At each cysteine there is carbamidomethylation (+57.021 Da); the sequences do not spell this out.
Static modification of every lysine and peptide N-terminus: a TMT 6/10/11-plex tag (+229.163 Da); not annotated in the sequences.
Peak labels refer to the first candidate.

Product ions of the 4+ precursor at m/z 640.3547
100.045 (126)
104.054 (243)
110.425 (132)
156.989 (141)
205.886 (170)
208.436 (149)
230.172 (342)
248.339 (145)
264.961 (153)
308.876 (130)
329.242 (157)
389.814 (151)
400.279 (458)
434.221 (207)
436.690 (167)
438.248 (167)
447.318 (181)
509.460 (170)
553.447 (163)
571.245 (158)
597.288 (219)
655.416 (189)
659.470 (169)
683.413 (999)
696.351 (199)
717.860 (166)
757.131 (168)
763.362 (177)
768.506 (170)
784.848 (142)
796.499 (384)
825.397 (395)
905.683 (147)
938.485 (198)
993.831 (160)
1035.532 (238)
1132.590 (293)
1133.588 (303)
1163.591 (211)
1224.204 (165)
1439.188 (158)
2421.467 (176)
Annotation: 434.221 -> y3, 597.288 -> y4, 696.351 -> y5, 825.397 -> y6, 938.485 -> y7, 1035.532 -> y8, 1132.590 -> y9, 329.242 -> b1, 400.279 -> b2, 683.413 -> b4, 796.499 -> b5, 655.416 -> a4, 768.506 -> a5, 104.054 -> immonium M, 230.172 -> tag ion, 1133.588 -> y9+i
Interpretation: VAPWIMTPSTLPPLEVYVCR [99%]
Precursor mass error: +10.0 ppm
Matched intensity: 55%
Bond coverage: 11 of 19
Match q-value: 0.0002
From protein: Protein-arginine deiminase type-3 (Padi3, Q9Z184)
Precursor neutral mass: 2557.390 Da
Order not shown by the fragments: P3-W4, M6-L11, V18-R20

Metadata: Recorded for this sample: organism: Mus musculus; material: skin; treatment: vehicle (propylene glycol, ethanol, water); time: 1 week; fraction: 4. Peptides were generated by digestion with trypsin. Instrument: Q Exactive, HCD.